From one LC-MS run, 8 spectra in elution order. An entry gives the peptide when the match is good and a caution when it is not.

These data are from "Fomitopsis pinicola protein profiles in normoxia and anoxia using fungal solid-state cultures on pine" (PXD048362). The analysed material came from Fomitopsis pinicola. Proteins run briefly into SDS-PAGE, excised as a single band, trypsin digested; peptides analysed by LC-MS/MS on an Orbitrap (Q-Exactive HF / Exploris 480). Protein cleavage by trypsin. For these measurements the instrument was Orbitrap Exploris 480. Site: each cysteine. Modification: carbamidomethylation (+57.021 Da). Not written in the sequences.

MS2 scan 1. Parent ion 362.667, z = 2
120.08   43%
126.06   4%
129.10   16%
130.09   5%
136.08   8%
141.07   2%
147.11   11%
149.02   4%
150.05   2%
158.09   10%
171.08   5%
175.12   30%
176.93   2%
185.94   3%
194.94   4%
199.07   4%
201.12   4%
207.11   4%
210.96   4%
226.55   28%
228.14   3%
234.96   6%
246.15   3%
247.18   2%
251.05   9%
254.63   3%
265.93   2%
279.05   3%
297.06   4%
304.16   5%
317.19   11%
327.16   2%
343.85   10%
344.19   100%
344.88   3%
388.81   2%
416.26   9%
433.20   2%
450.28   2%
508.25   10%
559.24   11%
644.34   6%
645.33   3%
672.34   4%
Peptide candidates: unidentified

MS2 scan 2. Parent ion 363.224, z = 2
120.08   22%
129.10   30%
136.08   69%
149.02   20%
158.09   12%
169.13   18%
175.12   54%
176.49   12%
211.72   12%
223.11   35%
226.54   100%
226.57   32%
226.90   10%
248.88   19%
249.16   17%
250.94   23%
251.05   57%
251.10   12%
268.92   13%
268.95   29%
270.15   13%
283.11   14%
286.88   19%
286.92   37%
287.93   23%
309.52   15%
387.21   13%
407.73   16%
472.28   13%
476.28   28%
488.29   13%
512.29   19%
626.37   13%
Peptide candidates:
1. KHKGAGK (very low, 35%)
Fragment annotation:
129.10,y1-H2O

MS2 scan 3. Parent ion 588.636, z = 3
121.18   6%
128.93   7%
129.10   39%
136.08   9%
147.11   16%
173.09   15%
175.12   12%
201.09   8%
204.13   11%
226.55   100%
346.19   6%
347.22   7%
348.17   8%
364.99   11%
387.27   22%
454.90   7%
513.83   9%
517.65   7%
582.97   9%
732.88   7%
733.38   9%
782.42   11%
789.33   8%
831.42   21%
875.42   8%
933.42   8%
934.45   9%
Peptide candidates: unknown

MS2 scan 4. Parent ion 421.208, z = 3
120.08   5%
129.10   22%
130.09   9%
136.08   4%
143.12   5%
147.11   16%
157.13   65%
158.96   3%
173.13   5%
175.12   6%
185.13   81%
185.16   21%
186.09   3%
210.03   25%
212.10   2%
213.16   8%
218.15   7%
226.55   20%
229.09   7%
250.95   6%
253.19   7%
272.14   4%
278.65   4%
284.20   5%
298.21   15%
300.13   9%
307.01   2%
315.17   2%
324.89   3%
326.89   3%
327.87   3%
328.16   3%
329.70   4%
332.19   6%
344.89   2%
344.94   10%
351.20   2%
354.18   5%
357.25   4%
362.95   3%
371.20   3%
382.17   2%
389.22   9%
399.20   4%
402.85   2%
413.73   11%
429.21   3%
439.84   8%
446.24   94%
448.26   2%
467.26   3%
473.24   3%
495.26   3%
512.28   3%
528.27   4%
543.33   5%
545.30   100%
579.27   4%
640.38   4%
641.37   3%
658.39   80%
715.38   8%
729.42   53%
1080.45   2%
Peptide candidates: unassigned

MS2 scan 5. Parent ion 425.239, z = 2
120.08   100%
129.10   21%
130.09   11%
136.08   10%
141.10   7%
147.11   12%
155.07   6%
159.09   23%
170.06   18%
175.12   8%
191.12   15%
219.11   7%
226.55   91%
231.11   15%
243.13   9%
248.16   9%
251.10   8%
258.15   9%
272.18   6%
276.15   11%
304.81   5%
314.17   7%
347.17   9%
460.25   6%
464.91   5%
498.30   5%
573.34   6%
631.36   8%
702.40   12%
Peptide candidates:
1. FAELIEK (moderate, 65%)
Fragment annotation:
120.08,imm(F)
129.10,y1-H2O
130.09,y1-NH3
147.11,y1
191.12,a2
219.11,b2
243.13,internal EL
258.15,y2-H2O
276.15,y2
314.17,internal AEL
631.36,y5
702.40,y6

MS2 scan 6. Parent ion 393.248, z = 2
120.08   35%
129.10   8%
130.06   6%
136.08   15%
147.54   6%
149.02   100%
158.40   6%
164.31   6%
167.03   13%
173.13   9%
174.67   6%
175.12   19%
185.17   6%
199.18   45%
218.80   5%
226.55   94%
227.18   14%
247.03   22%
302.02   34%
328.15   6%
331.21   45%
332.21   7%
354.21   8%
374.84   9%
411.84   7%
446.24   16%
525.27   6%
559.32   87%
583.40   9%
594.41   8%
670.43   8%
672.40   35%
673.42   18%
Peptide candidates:
1. LLLDGVR (moderate, 75%)
2. ILLDGVR (very low, 10%)
Mass alone cannot separate the I and L versions.
Fragment annotation (best match):
175.12,y1
199.18,a2
227.18,b2
331.21,y3
446.24,y4
559.32,y5
672.40,y6

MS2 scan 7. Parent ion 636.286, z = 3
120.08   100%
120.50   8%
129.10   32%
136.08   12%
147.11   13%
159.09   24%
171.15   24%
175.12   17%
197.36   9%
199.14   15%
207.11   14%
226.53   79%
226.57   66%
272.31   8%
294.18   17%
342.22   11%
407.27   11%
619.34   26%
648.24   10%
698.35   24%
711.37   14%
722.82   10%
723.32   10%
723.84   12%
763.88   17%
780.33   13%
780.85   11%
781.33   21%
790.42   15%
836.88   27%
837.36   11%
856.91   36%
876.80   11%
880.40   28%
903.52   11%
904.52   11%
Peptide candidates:
1. FSIDDRSECYSLVCR (high, 90%)
Backbone bonds with an ion: 5 of 14; Protein: Protein kinase domain-containing protein (FOMPIDRAFT_1116483, S8FPT0); Residues: 650-664; Stretches of unproven order: D5-C14
Fragment annotation:
120.08,imm(F)
136.08,imm(Y)
175.12,y1
207.11,a2
722.82,y11^2
723.32,y11^2 13C
780.33,y12^2
836.88,y13^2
880.40,y14^2

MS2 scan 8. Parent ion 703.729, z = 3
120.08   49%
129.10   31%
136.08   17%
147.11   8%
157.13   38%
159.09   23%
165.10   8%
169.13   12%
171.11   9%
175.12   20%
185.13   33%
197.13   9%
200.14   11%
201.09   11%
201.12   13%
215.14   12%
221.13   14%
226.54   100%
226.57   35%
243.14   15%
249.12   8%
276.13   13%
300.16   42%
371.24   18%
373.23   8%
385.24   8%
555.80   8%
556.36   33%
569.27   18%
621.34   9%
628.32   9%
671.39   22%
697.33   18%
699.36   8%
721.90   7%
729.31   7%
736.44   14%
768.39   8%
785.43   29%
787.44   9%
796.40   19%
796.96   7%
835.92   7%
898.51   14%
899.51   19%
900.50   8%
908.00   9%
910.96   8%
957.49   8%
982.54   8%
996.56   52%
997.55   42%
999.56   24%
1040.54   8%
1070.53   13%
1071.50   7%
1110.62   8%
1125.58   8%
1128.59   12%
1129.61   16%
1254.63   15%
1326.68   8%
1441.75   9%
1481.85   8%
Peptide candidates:
1. IGVTEQPFKIPYYATLLR (high, 85%)
Backbone bonds with an ion: 6 of 17; Protein: MIF4G domain-containing protein (FOMPIDRAFT_1116698, S8FY88); Residues: 83-100; Stretches of unproven order: I1-G2, V3-Q6, P7-I10, Y13-L17
Fragment annotation:
120.08,imm(F)
136.08,imm(Y)
171.11,b2
175.12,y1
628.32,b6
736.44,y6
796.96,y13-NH3^2
899.51,y7
982.54,b9-H2O
996.56,y8
1481.85,y12